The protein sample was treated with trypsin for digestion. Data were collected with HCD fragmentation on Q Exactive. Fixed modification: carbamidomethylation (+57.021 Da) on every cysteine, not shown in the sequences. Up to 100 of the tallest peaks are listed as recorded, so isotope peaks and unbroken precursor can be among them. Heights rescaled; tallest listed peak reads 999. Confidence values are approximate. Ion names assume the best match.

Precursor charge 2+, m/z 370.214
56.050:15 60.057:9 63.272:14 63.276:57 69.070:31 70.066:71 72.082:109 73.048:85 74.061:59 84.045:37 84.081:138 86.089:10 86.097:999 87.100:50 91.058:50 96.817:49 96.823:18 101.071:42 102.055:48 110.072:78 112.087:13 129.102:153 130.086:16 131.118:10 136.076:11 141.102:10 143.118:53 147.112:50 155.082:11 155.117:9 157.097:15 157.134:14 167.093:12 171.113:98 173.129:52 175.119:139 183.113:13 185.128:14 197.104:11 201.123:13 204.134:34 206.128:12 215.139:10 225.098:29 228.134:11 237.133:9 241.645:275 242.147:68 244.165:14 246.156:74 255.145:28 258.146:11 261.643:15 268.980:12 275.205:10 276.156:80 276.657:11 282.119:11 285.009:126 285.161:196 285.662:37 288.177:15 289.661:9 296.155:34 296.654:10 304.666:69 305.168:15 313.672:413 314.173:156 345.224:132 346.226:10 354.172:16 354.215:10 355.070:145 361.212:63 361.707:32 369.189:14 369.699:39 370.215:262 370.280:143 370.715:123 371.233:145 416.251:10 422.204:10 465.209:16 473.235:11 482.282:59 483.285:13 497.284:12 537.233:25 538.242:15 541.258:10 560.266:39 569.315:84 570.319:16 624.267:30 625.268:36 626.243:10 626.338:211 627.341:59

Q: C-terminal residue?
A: It is arginine (R).

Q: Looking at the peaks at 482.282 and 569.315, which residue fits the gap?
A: Observed 87.033, residue mass 87.032, matched to serine (S).

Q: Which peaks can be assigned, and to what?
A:
175.119 → y1 +R
246.156 → y2 +A
345.224 → y3 +V
482.282 → y4 +H
241.645 → y4++
569.315 → y5 +S
285.161 → y5++
626.338 → y6 +G
313.672 → y6++
171.113 → b2 +IG
258.146 → b3 +S
276.156 → y5-H2O++
304.666 → y6-H2O++
143.118 → a2
361.212 → precursor-H2O++
370.215 → precursor++
197.104 → int SH-CO
225.098 → int SH
237.133 → int HV
282.119 → int GSH
72.082 → immonium V
86.097 → immonium L/I
110.072 → immonium H
112.087 → immonium R-NH3
87.100 → immonium L/I isotope
242.147 → y4++ isotope
276.657 → y5-H2O++ isotope
285.662 → y5++ isotope
305.168 → y6-H2O++ isotope
314.173 → y6++ isotope
346.226 → y3 isotope
370.715 → precursor++ isotope
483.285 → y4 isotope
570.319 → y5 isotope
627.341 → y6 isotope

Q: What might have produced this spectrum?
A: IGSHVAR
Est. probability: 0.99

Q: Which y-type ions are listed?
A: y1, y2, y3, y4, y5 and y6.

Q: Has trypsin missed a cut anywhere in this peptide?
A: The peptide contains none.

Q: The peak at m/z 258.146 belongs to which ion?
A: For m/z 258.146, the assignment is b3: the first 3 residues (IGS), charge 1+.

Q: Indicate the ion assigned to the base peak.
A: It is immonium L/I at m/z 86.097: the immonium ion of leucine or isoleucine.